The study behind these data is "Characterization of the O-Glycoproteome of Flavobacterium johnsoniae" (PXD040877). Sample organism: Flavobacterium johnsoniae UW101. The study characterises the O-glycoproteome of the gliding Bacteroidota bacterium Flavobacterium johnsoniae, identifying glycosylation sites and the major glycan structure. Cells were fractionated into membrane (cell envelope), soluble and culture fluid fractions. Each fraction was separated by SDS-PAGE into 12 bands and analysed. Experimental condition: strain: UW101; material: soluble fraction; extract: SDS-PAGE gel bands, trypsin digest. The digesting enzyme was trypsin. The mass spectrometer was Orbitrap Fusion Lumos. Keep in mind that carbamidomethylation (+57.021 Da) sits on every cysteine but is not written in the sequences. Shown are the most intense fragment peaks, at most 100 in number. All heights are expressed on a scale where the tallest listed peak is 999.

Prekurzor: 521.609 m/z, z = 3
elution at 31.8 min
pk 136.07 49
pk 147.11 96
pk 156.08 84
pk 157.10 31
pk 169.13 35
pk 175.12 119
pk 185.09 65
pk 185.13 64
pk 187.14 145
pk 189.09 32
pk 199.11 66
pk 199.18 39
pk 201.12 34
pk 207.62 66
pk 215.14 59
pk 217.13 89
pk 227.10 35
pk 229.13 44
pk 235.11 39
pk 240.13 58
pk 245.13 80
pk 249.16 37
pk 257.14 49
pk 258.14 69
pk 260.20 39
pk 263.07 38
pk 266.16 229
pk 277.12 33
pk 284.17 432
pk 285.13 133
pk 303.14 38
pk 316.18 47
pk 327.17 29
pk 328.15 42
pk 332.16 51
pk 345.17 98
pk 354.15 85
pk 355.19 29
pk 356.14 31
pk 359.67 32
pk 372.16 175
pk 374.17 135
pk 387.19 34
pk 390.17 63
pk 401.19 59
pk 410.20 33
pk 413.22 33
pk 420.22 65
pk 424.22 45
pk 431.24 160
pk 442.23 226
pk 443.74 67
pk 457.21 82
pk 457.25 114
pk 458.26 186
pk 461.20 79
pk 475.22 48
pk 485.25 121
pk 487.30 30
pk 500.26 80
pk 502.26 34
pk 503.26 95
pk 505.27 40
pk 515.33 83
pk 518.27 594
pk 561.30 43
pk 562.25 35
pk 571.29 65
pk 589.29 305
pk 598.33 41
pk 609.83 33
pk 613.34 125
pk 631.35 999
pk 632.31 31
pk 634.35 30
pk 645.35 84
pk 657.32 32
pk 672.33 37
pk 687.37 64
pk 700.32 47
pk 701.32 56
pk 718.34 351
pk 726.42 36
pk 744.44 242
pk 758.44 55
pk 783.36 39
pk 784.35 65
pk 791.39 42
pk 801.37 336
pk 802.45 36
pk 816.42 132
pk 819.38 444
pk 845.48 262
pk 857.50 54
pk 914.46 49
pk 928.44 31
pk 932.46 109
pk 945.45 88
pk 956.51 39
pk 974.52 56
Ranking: {"KESPFETIISFHK": 0.99}
Theoretical neutral mass: 1561.8140 Da; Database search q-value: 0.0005; Protein: GAF domain-containing protein (Fjoh_4927, A5FA41); Residues: 7-19; Protein's organism: Flavobacterium johnsoniae; Termini: one end was not made by the enzyme; Residues the ladder does not order: K1-E2
Ions assigned: 147.11 -> y1 | 157.10 -> internal-SP-28 | 185.09 -> internal-SP | 187.14 -> internal-TI-28 | 201.12 -> internal-IS | 215.14 -> internal-TI | 217.13 -> internal-PF-28 | 235.11 -> internal-SF | 240.13 -> b2-18 | 245.13 -> internal-PF | 257.14 -> internal-FH-28 | 258.14 -> b2 | 266.16 -> y2-18 | 277.12 -> internal-FE | 284.17 -> y2 | 285.13 -> internal-FH | 316.18 -> y5^2 | 327.17 -> b3-18 | 328.15 -> b3-17 | 332.16 -> internal-SPF | 345.17 -> b3 | 354.15 -> internal-SFH-18 | 359.67 -> b6^2 | 372.16 -> internal-SFH | 374.17 -> internal-PFE | 401.19 -> b7-18^2 | 410.20 -> b7^2 | 413.22 -> y3-18 | 424.22 -> b4-18 | 431.24 -> y3 | 442.23 -> b4 | 461.20 -> internal-ESPF | 475.22 -> internal-PFET | 485.25 -> internal-ISFH | 500.26 -> y4-18 | 518.27 -> y4 | 561.30 -> y9^2 | 571.29 -> b5-18 | 589.29 -> b5 | 609.83 -> y10^2 | 613.34 -> y5-18 | 631.35 -> y5 | 700.32 -> b6-18 | 701.32 -> b6-17 | 718.34 -> b6 | 726.42 -> y6-18 | 744.44 -> y6 | 791.39 -> a7 | 801.37 -> b7-18 | 819.38 -> b7 | 845.48 -> y7 | 914.46 -> b8-18 | 932.46 -> b8 | 956.51 -> y8-18 | 974.52 -> y8